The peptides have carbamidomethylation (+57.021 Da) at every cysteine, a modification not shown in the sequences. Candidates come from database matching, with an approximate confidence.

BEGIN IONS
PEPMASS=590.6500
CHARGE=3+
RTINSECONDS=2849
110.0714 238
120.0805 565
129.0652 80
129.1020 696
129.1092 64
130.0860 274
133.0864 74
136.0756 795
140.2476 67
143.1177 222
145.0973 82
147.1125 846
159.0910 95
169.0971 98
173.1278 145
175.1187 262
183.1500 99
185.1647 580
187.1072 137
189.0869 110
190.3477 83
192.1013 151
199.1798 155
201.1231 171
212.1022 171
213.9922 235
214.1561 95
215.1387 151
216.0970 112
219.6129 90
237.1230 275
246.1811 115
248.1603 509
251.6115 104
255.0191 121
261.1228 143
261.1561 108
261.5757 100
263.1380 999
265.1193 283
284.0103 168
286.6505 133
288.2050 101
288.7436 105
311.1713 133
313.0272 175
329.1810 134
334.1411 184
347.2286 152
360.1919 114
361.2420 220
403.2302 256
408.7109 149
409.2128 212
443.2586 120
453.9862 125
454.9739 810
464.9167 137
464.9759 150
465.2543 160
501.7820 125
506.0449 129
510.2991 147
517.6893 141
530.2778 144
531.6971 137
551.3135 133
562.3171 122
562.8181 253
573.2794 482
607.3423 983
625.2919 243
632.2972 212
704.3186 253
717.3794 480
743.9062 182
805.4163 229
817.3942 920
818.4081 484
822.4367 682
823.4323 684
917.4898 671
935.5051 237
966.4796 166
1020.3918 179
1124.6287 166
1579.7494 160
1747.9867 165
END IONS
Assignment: QGPLHGMLINTPYVTK at M+1
Estimated confidence: 80%
Next best: Q[Deamidated]GPLHGMLINTPYVTK - 10%
Either deamidation, or the instrument picked a heavier isotope.
From protein: Acetyl-CoA carboxylase 1 (ACACA, Q13085); Residues: 1565-1580; Protein's organism: Homo sapiens
Fragment ions (first sequence):
  110.0714 immonium H
  129.1020 y1-H2O
  130.0860 y1-NH3
  136.0756 immonium Y
  147.1125 y1
  248.1603 y2
  286.6505 b6-H2O++
  311.1713 int(INT-H2O)
  329.1810 int(INT)
  347.2286 y3
  360.1919 int(PYV)
  408.7109 b8-H2O++
  409.2128 b8-H2O++ iso1
  465.2543 b9-H2O++
  573.2794 b6-NH3
  607.3423 y5
  704.3186 b7-NH3
  743.9062 y13++
  805.4163 y7-NH3
  817.3942 b8-NH3
  822.4367 y7

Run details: Material from Homo sapiens was analysed. Protease: trypsin. Fragment ions were generated by HCD.